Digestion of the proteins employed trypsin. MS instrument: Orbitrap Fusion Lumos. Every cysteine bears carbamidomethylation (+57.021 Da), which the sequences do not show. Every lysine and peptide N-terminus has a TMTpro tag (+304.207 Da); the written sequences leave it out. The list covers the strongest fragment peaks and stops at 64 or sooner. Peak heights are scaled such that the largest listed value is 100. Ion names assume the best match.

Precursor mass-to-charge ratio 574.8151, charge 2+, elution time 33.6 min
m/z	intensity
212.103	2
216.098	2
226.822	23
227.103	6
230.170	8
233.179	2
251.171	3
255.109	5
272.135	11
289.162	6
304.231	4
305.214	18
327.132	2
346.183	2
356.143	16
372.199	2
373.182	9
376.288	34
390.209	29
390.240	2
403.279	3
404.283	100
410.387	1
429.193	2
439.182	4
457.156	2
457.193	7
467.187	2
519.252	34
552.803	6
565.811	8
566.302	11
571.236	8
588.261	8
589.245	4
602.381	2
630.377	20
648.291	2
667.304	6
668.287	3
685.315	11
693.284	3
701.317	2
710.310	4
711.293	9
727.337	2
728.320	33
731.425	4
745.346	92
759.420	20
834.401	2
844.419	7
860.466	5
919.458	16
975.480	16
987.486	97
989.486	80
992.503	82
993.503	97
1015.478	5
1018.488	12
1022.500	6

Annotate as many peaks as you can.
289.162,y2
390.209,y3
519.252,y4
648.291,y5
745.346,y6
373.182,y6 2+
404.283,b1
630.377,b3
759.420,b4
860.466,b5
272.135,y2-NH3
372.199,y3-H2O
727.337,y6-H2O
728.320,y6-NH3
376.288,a1
602.381,a3
731.425,a4
565.811,parent-H2O 2+
566.302,parent-NH3 2+
216.098,int. TN
227.103,int. PE
356.143,int. PEE
457.193,int. PEET
571.236,int. PEETN
305.214,cleaved tag

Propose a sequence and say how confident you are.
{"VPEETNR": "near certain, 99%"}